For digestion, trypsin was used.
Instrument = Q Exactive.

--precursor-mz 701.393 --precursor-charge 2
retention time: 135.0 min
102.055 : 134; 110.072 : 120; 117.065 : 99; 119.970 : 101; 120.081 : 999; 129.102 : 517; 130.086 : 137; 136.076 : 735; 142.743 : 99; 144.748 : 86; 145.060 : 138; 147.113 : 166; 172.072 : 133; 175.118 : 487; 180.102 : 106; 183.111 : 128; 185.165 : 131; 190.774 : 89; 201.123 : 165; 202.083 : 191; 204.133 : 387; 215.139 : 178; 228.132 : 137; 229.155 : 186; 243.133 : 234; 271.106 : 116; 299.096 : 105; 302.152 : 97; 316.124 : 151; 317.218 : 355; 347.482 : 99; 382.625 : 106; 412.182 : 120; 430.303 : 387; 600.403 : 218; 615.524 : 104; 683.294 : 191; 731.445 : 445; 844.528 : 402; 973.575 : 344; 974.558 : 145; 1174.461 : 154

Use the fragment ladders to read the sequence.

The precursor at m/z 701.393, charge 2+, has a neutral mass of 1400.771 Da.

Reading the y ions from the C-terminus, with water plus a proton (19.018) as the start:
y1 147.113: +128.095 = K
y2 204.133: +57.020 = G
y3 317.218: +113.085 = L/I
y4 430.303: +113.085 = L/I
y6 600.403: +170.100 = a mass that would fit A + V, or G + L/I
y7 731.445: +131.042 = M
y8 844.528: +113.083 = L/I
y9 973.575: +129.047 = E
What is left from the last y ion to MH+: 428.20 = residues not identified by this step

b ladder, starting at 1.007 for a proton, read from the N-terminus:
b2 145.060: +144.053 = a mass that would fit G + S
b3 202.083: +57.023 = G
b4 316.124: +114.041 = N

Across the two ladders, b 316.124 to the complement of y 973.575: 113.09 = L/I

Result: [gap 144.053]GNLELM[gap 170.100]LLGK, incomplete where a mass is shown. Each L may be isoleucine.

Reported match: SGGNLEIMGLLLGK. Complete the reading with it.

Gap 144.053 -> SG (144.053)
Gap 170.100 -> GL (170.106)
Its calculated mass is 1400.770 Da, and the precursor gives 1400.771.

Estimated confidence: 99%
Fragment annotation: 129.102 [y1-H2O], 731.445 [y7], 844.528 [y8], 204.133 [y2], 430.303 [y4], 317.218 [y3], 973.575 [y9], 600.403 [y6], 202.083 [b3], 147.113 [y1], 316.124 [b4], 145.060 [b2], 130.086 [y1-NH3], 102.055 [imm(E)], 412.182 [b5-NH3], 299.096 [b4-NH3], 117.065 [a2], 302.152 [int. IMG]